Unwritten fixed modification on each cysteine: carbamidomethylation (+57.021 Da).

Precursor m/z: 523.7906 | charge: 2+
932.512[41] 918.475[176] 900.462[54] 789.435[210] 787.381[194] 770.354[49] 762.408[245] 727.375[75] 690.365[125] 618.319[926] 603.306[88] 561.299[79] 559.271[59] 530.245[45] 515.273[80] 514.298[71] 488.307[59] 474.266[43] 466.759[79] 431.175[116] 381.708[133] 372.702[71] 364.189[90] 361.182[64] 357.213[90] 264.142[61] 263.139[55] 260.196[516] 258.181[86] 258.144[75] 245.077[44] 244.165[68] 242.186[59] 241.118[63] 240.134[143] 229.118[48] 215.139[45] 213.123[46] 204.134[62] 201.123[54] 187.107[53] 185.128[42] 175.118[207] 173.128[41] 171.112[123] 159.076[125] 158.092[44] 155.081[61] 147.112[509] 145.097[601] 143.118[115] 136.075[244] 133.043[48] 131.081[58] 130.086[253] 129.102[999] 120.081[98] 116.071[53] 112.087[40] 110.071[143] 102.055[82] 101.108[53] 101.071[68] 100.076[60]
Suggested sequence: KEVSDLDIK (0.99)
PTMs: none | Theoretical neutral mass: 1045.5655 Da | Error: +1.1 ppm | Cleavages seen: 6 of 8 | Source protein: Titin-like (LOC116304391, A0A6P8ISM0) | Measured neutral mass: 1045.567 Da
Assigned peaks: a1 (101.11), imm E (102.06), y1-H2O (129.10), y1-NH3 (130.09), y1 (147.11), b2-H2O (240.13), b2-NH3 (241.12), y2-H2O (242.19), b2 (258.14), y2 (260.20), b3 (357.21), EVSD internal (431.18), y4 (488.31), p-NH3++ (515.27), b5 (559.27), y6 (690.37), b7-NH3 (770.35), b7 (787.38), y7 (789.44), b8 (900.46), y8 (918.48)

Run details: The sample was obtained from Actinia fragacea. Recorded for this sample: extract: SDT buffer protein extract, trypsin digest. Proteins were digested with trypsin. Instrument: Q Exactive HF.